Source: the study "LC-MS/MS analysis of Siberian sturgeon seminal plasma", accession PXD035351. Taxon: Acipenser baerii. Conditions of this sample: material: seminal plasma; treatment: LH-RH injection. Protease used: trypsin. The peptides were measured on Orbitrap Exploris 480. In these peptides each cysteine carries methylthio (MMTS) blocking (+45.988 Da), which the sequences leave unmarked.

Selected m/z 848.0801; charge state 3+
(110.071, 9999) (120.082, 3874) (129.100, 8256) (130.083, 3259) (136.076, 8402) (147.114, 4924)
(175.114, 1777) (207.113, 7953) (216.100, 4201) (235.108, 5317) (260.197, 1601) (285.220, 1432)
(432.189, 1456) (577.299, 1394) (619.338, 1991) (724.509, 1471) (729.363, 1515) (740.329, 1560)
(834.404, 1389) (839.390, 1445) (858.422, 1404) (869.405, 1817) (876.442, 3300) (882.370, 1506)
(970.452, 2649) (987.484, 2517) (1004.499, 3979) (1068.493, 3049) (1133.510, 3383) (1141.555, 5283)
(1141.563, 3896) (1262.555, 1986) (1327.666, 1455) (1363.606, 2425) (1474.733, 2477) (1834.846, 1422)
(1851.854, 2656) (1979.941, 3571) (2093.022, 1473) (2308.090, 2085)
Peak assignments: y1 +K at 147.114, y2 +I at 260.197, y6 at 619.338, y8 +EQ at 876.442, y9 +Q at 1004.499, y10 +H at 1141.563, y12 +SV at 1327.666, y13 +F at 1474.733, y20 at 2308.090, b2 +AY at 235.108, b9 at 1068.493, y8-H2O at 858.422, y9-NH3 at 987.484, y13-NH3(2+) at 729.363, b20-NH3(2+) at 1133.510, a2 at 207.113, QS internal at 216.100, immonium H at 110.071, immonium F at 120.082, immonium Y at 136.076
Peptide matches: {"AYDQLSKFDFSVHQEQSGTNIK": 0.90}
Chemical formula: C112H168N30O38 | Calculated monoisotopic mass: 2541.2136 Da | Intensity explained: 62% | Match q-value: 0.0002 | Protein: C3/C5 convertase (CFB, A0AAD8FVW0) | Protein positions: 326-347 | Precursor neutral mass: 2541.218 Da | Order not shown by the fragments: A1-Y2, D3-D9, S11-V12, E15-Q16, S17-N20